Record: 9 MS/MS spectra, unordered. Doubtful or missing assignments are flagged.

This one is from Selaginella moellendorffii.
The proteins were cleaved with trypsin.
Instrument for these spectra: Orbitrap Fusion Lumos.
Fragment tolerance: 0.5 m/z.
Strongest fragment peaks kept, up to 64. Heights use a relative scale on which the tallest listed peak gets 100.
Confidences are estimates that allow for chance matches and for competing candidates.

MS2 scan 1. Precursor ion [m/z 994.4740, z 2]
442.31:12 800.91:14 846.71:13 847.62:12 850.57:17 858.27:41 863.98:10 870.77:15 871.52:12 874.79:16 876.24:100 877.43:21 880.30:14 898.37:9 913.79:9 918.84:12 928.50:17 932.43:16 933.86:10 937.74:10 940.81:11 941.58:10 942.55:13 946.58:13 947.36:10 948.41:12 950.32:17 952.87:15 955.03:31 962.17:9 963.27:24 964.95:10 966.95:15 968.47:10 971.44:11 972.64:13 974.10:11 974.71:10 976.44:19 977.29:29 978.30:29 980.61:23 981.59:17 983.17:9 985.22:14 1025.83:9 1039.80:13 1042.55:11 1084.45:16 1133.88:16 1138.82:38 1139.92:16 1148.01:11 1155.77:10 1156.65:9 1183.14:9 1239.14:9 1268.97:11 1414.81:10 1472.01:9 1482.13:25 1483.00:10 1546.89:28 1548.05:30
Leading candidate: VVSGVPGQAETIETIDEED
Certainty: about even
Peak annotations:
mz,ion
850.57,y7
1546.89,y14
442.31,b5
1025.83,b11
1138.82,b12
1482.13,b15
1139.92,b12 iso1
1483.00,b15 iso1
1548.05,y14 iso1

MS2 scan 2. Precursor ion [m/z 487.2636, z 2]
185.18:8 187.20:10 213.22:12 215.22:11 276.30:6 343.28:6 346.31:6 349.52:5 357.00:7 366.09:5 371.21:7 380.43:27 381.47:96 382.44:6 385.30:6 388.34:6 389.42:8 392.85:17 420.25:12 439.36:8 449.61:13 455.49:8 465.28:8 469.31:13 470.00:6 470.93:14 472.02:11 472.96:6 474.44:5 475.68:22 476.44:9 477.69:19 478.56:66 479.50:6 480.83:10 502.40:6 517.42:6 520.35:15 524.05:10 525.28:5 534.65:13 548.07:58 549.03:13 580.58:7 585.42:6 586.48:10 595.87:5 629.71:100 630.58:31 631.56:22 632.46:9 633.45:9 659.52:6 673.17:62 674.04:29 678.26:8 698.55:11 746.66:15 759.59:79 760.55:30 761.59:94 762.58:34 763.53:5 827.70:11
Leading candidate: DVQELLEK
Certainty: almost certain
Chemical formula: C42H72N10O16 | Explained intensity: 22% | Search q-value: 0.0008 | Order not fixed by the main ion series: D1-V2, E7-K8
Peak annotations:
mz,ion
276.30,y2
389.42,y3
502.40,y4
759.59,y6
380.43,y6^2+
215.22,b2
343.28,b3
585.42,b5
698.55,b6
187.20,a2
478.56,prec-H2O^2+
760.55,y6 iso1

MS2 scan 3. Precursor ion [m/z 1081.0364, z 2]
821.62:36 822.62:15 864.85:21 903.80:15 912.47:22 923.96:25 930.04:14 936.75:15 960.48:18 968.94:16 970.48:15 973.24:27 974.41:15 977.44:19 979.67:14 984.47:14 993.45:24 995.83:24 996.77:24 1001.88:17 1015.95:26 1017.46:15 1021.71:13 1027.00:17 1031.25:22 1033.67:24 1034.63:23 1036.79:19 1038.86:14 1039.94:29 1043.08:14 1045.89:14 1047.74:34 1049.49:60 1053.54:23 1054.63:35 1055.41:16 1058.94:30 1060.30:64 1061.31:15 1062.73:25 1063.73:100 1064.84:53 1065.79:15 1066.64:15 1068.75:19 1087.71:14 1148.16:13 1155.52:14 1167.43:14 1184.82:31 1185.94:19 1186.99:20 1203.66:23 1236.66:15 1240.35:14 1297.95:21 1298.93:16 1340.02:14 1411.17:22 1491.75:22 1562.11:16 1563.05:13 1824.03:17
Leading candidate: LGPAPDEALISTIM[+15.9949]EMGFPR
Certainty: more likely than not
Next best: LGPAPDEALISTIMEM[+15.9949]GFPR [less likely]
The site of the modification is ambiguous.
Peak annotations under the best match:
mz,ion
996.77,y8
1184.82,y10
1297.95,y11
864.85,b9
979.67,y8-NH3
1185.94,y10 iso1
1298.93,y11 iso1

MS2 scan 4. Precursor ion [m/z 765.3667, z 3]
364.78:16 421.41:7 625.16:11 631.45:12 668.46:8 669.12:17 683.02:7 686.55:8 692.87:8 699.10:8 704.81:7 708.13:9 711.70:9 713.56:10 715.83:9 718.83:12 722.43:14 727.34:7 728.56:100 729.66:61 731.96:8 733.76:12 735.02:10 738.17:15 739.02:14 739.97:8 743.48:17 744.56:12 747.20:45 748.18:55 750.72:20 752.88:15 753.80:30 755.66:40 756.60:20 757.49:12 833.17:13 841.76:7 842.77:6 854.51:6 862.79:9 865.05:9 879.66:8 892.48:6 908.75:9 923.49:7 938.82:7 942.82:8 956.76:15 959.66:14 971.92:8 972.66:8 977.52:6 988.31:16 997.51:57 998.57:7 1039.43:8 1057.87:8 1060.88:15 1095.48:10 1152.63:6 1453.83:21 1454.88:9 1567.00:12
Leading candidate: AETPGDSTSLDYTDLPNTQIR
Certainty: highly likely
Chemical formula: C96H152N26O39 | Explained intensity: 33% | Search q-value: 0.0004 | Order not fixed by the main ion series: A1-D6, S7-L10, D11-Y12, N17-I20
Peak annotations:
mz,ion
631.45,y5
728.56,y6
841.76,y7
421.41,y7^2+
956.76,y8
1057.87,y9
668.46,y11^2+
862.79,y15^2+
959.66,b10
1453.83,b14
727.34,b14^2+
1567.00,b15
1060.88,b20^2+
938.82,y8-H2O
988.31,y18-H2O^2+
729.66,y6 iso1
1454.88,b14 iso1

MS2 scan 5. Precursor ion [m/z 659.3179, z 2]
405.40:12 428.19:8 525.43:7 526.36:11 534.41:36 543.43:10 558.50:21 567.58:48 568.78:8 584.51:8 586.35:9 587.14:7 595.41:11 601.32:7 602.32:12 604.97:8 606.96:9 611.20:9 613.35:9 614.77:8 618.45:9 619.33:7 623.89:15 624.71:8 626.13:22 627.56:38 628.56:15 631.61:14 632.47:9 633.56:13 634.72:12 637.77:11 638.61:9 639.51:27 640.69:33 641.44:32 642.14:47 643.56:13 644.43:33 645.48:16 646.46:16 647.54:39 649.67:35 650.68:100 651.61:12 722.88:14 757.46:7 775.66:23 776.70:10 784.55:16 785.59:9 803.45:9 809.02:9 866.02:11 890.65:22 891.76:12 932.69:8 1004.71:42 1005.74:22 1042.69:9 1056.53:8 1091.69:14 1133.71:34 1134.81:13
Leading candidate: AIENDIQEETR
Certainty: almost certain
Chemical formula: C53H88N16O23 | Explained intensity: 41% | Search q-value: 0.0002 | Order not fixed by the main ion series: A1-I2, I6-Q7, T10-R11
Peak annotations:
mz,ion
405.40,y3
534.41,y4
775.66,y6
890.65,y7
1004.71,y8
1133.71,y9
567.58,y9^2+
543.43,b5
784.55,b7
1042.69,b9
757.46,y6-H2O
525.43,b5-H2O
526.36,b5-NH3
639.51,b6-NH3
650.68,prec-H2O^2+
776.70,y6 iso1
785.59,b7 iso1
891.76,y7 iso1
1005.74,y8 iso1
1134.81,y9 iso1

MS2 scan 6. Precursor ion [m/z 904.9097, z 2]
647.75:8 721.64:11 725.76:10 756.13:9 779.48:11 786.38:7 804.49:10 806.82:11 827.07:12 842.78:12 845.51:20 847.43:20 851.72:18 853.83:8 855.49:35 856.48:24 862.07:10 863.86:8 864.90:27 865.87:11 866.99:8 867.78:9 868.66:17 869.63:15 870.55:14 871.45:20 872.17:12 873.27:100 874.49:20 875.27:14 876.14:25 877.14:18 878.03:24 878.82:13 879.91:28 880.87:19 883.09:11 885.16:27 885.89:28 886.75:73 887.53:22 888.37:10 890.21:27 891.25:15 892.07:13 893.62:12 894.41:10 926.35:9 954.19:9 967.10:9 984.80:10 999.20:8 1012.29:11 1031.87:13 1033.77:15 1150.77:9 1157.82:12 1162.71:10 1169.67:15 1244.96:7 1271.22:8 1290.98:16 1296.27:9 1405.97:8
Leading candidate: M[+15.9949]QQDKEDVQNEVSSR
Certainty: highly likely
Chemical formula: C70H117N23O31S | Explained intensity: 5% | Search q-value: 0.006 | Order not fixed by the main ion series: M1-Q3, D7-R15
Peak annotations:
mz,ion
1033.77,y9
1162.71,y10
1290.98,y11
1405.97,y12
647.75,b5

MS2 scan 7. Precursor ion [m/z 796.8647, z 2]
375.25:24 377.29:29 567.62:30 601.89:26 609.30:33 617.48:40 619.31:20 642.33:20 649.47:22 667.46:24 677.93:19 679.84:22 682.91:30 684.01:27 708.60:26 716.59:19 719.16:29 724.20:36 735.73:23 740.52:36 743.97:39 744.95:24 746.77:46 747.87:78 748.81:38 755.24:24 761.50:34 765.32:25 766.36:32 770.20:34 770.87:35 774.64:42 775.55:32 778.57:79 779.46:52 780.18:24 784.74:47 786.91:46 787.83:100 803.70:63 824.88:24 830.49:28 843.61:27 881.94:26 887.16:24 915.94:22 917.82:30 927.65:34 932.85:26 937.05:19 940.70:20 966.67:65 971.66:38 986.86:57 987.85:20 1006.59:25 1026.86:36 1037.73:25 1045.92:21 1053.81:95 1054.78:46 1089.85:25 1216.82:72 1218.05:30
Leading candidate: DNFYSYGEIESLR
Certainty: almost certain
Chemical formula: C71H101N17O25 | Explained intensity: 28% | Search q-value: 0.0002 | Order not fixed by the main ion series: D1-F3, S11-R13
Peak annotations:
mz,ion
375.25,y3
617.48,y5
746.77,y6
803.70,y7
966.67,y8
1053.81,y9
1216.82,y10
377.29,b3
1089.85,b9
830.49,b7-NH3
787.83,prec-H2O^2+
1054.78,y9 iso1

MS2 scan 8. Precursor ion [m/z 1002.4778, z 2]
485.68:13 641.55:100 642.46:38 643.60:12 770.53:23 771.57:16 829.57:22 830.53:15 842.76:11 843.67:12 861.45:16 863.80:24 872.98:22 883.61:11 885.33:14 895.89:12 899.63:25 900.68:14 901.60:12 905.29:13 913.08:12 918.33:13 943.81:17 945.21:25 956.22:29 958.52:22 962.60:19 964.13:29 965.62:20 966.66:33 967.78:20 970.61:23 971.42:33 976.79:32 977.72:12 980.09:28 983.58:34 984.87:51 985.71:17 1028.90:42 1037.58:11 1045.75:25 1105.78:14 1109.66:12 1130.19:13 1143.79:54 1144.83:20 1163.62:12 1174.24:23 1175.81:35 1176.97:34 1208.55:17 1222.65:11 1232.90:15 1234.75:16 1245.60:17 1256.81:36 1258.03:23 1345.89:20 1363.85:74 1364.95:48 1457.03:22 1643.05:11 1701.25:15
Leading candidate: M[+15.9949]LTGESLLDEEEPPAASAK
Certainty: highly likely
Chemical formula: C84H138N20O34S | Explained intensity: 43% | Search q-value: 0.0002 | Order not fixed by the main ion series: M1-T3, G4-E5, S6-L7, P13-K19
Peak annotations:
mz,ion
641.55,y7
770.53,y8
899.63,y9
1028.90,y10
1143.79,y11
1256.81,y12
1457.03,y14
1643.05,y16
861.45,b8
976.79,b9
1105.78,b10
1234.75,b11
1363.85,b12
843.67,b8-H2O
958.52,b9-H2O
1345.89,b12-H2O
642.46,y7 iso1
900.68,y9 iso1
977.72,b9 iso1
1144.83,y11 iso1
1364.95,b12 iso1

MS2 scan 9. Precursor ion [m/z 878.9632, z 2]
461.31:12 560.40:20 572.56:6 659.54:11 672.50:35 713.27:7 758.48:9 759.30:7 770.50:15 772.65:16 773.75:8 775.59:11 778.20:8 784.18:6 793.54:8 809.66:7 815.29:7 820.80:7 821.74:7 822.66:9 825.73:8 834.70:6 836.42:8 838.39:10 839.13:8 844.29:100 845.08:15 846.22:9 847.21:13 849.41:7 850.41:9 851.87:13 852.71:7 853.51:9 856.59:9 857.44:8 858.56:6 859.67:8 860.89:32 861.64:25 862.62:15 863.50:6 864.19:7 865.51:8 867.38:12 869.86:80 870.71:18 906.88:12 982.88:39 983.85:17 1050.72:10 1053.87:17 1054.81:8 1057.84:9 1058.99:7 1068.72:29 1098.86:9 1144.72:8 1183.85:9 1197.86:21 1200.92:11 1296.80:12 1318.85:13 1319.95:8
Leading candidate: ALENEM[+15.9949]APILVVATNR
Certainty: highly likely
Chemical formula: C75H129N21O25S | Explained intensity: 34% | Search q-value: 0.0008 | Order not fixed by the main ion series: A1-E5, P8-I9, A13-R16
Peak annotations:
mz,ion
461.31,y4
560.40,y5
659.54,y6
772.65,y7
982.88,y9
1053.87,y10
1200.92,y11
775.59,b7
1098.86,b10
1197.86,b11
1296.80,b12
1183.85,y11-NH3
758.48,b7-NH3
869.86,prec-H2O^2+
773.75,y7 iso1
983.85,y9 iso1
1054.81,y10 iso1